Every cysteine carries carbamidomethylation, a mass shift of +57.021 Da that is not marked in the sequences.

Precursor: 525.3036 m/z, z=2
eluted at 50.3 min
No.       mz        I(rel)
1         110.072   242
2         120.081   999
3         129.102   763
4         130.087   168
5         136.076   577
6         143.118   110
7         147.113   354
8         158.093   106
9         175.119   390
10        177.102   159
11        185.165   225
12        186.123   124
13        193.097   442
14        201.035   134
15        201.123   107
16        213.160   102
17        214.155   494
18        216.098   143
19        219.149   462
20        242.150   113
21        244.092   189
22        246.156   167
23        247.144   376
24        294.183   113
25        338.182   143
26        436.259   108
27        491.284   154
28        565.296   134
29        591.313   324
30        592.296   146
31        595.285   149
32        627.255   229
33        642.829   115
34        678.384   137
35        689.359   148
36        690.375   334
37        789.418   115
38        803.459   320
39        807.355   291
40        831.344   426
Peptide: VFLVSAQTGK [90%]
Theoretical neutral mass: 1048.5917 Da | Precursor error: +0.9 ppm | Share of listed intensity explained: 41% | Bonds covered: 4 of 9 | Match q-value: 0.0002 | Neutral mass: 1048.593 Da
Ions assigned:
120.081: imm F
129.102: y(1)-H2O
130.087: y(1)-NH3
147.113: y(1)
186.123: y(2)-H2O
219.149: a(2)
247.144: b(2)
591.313: y(6)
690.375: y(7)
803.459: y(8)

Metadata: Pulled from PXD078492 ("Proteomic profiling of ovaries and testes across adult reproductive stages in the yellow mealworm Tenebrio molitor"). Species sampled: Tenebrio molitor. Sample details: material: ovary; time: 1 days post-eclosion. Protease for the digest: trypsin. Fragmentation was carried out by HCD, with Q Exactive HF as the instrument.